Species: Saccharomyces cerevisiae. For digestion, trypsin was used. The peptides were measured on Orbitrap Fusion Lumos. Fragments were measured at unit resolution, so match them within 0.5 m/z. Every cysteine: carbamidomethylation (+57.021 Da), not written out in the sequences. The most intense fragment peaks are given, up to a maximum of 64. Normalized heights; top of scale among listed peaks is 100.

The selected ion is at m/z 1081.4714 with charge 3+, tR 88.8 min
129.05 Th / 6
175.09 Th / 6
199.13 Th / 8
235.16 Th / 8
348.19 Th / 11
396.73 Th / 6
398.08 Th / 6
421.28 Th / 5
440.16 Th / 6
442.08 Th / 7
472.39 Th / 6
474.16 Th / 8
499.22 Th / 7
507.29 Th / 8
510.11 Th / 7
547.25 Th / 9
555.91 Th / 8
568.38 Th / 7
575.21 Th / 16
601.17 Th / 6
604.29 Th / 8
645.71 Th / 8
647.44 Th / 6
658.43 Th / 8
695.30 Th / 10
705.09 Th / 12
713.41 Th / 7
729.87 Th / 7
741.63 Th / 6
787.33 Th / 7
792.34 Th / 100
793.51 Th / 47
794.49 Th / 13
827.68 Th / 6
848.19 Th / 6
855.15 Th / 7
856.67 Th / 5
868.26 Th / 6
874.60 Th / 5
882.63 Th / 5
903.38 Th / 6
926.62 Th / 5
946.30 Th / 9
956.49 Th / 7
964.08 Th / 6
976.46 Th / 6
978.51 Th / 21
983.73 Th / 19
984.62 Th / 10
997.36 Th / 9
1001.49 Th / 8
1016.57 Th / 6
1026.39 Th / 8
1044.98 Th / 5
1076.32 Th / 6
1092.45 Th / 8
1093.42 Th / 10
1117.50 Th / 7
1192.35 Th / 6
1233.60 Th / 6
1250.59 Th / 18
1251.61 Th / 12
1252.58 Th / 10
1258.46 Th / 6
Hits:
#1 TGS(ph)PHLPQGTM(ox)DAEQTNMGTNSVPTSSASSR 45%
#2 T(ph)GSPHLPQGTM(ox)DAEQTNMGTNSVPTSSASSR 25%
#3 TGSPHLPQGTMDAEQT(ph)NM(ox)GTNSVPTSSASSR 10%
#4 TGSPHLPQGTM(ox)DAEQT(ph)NMGTNSVPTSSASSR 5%
Positional isomers that this scan does not fully resolve.
Organism: Saccharomyces cerevisiae
Fragment annotation for the leading candidate:
mz,ion
175.09,y1
507.29,y5
695.30,y7
348.19,y7 2+
792.34,y8
396.73,y8 2+
978.51,y10
1092.45,y11
547.25,y11 2+
1250.59,y13
997.36,b18 2+
1233.60,y13-NH3
575.21,b6-H3PO4
882.63,b17-H3PO4 2+
976.46,b19-H3PO4 2+
793.51,y8 iso1
1251.61,y13 iso1